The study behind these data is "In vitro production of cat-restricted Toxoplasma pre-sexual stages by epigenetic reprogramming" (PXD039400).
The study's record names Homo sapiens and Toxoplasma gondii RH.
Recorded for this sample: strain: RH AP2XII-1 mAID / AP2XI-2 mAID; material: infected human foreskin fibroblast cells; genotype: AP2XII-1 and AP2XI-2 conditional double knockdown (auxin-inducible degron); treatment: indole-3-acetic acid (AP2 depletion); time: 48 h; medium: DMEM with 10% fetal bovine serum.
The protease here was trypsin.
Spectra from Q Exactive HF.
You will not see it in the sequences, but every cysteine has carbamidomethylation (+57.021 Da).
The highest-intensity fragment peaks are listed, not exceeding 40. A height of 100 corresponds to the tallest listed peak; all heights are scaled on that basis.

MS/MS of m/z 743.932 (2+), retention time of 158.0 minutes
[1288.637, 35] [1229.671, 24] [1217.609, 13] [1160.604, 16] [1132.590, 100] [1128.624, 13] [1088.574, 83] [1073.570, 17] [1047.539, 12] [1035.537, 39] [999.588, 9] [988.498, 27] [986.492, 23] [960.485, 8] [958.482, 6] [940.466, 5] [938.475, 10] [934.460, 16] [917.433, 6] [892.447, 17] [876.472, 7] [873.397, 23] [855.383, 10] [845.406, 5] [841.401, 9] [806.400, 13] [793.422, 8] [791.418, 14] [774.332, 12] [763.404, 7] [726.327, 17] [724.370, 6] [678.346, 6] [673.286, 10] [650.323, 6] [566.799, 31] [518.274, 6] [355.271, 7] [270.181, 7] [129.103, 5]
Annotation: 791.418 y(7), 1035.537 y(9), 518.274 y(9)++, 1132.590 y(10), 566.799 y(10)++, 355.271 b(3), 129.103 y(1)-H2O, 673.286 int. PPFSED
Suggested sequence: LKLPPFSEDTVLK [good, 90%]
Modified residues: none
Molecular formula: C70H115N15O20
Intensity explained: 31%
Backbone bonds with an ion: 3 of 12